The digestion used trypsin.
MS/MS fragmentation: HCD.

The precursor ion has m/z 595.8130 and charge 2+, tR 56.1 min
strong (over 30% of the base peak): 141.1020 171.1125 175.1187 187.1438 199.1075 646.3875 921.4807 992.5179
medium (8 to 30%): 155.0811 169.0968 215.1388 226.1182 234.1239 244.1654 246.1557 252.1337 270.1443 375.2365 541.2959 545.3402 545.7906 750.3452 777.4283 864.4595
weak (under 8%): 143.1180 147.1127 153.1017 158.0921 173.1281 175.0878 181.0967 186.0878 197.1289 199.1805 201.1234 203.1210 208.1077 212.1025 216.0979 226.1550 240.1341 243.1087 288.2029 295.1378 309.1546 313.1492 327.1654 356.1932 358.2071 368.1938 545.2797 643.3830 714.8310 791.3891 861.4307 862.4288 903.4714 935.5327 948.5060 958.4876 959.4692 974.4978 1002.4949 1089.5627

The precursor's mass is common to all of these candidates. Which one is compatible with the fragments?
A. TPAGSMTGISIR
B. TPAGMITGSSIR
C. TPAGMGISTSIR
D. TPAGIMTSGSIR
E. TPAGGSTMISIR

Option A.

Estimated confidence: 0.99
Explained peaks:
- 175.12: y1 +R
- 288.20: y2 +I
- 375.24: y3 +S
- 545.34: y5 +GI
- 646.39: y6 +T
- 777.43: y7 +M
- 864.46: y8 +S
- 921.48: y9 +G
- 992.52: y10 +A
- 1089.56: y11 +P
- 199.11: b2 +TP
- 270.14: b3 +A
- 327.17: b4 +G
- 158.09: y1-17
- 358.21: y3-17
- 903.47: y9-18
- 181.10: b2-18
- 252.13: b3-18
- 309.15: b4-18
- 171.11: a2
- 141.10: int(PA-28)
- 169.10: int(PA)
- 173.13: int(IS-28)
- 201.12: int(IS)
- 216.10: int(AGS)
- 226.12: int(PAG)
- 313.15: int(PAGS)